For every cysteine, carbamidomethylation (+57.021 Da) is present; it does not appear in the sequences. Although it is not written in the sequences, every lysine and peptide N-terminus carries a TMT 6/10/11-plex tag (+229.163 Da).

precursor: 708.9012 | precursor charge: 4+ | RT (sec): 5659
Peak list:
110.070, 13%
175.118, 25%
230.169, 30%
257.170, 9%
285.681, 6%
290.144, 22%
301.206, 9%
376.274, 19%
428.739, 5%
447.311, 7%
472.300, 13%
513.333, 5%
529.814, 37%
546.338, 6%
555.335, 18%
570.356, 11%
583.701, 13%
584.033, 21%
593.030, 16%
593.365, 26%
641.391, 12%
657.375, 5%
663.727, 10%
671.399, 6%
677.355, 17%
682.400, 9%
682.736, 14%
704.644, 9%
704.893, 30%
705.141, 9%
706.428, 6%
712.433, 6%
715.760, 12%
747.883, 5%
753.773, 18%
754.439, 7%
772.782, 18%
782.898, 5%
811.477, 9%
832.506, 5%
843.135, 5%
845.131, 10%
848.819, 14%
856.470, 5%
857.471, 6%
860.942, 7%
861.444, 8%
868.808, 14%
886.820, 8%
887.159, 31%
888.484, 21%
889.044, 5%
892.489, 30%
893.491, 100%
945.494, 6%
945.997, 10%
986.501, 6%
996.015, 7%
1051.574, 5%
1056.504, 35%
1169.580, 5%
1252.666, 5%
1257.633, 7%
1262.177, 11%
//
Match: ALGKDDFTKIPNGVNGVEDR 0.90
Mods: only the fixed ones; Monoisotopic mass: 2831.5750 Da; Share of listed intensity explained: 34%; Backbone bonds with an ion: 8 of 19; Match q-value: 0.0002; Protein match: Amidohydrolase-related domain-containing protein (DPYS, A0ABI7YJM2); Taxon: Felis catus; Measured neutral mass: 2831.576 Da; Order taken from the database: L2-D5, F7-K9, P11-G13, V14-E18
Assignments: 175.118: y1; 290.144: y2; 1056.504: y10; 1169.580: y11; 945.494: y15(2+); 301.206: b1; 472.300: b5(2+); 529.814: b6(2+); 832.506: b9(2+); 555.335: b9(3+); 889.044: b10(2+); 593.030: b10(3+); 682.400: b13(3+); 886.820: b19(3+); 704.644: precursor-17(4+); 230.169: tag ion; 593.365: b10(3+) isotope; 682.736: b13(3+) isotope; 945.997: y15(2+) isotope

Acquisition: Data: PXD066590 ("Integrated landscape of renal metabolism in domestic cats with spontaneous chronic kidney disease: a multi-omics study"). The sample comes from Felis catus. Sample conditions: material: kidney cortex. Proteins were digested with trypsin. Mass spectrometer: Orbitrap Fusion Lumos.